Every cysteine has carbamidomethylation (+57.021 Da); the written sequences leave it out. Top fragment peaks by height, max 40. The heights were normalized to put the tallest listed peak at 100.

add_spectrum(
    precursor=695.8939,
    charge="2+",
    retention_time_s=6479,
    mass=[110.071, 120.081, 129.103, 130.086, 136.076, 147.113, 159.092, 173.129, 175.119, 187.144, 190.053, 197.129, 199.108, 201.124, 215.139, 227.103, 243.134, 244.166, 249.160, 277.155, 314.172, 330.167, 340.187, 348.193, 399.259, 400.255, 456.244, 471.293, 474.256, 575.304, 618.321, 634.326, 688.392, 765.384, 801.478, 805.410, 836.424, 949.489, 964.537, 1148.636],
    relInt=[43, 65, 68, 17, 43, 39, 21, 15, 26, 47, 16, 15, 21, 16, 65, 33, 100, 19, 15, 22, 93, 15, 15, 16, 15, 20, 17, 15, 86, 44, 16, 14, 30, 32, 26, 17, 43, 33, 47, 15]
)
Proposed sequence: LEAIYLITPTEK
Confidence: 99%
Precursor error: -1.6 ppm | Share of listed intensity explained: 57% | Bonds covered: 8 of 11 | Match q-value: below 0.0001 | Protein match: Syntaxin-binding protein 1 (DPMN_179480, A0A9D4IMD6) | Order not shown by the fragments: L1-E2, P9-E11
Annotation:
m/z 129.103: y1-18
m/z 130.086: y1-17
m/z 136.076: imm Y
m/z 147.113: y1
m/z 199.108: internal TP
m/z 215.139: a2
m/z 243.134: b2
m/z 249.160: internal IY-28
m/z 277.155: internal IY
m/z 314.172: b3
m/z 348.193: internal AIY
m/z 456.244: y4-18
m/z 474.256: y4
m/z 575.304: y5
m/z 688.392: y6
m/z 801.478: y7
m/z 964.537: y8

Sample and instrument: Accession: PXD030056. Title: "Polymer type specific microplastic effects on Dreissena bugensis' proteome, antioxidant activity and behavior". Source organism: Dreissena rostriformis bugensis. Experimental condition: material: digestive gland. The digest was prepared with trypsin. The instrument used was Q Exactive HF-X.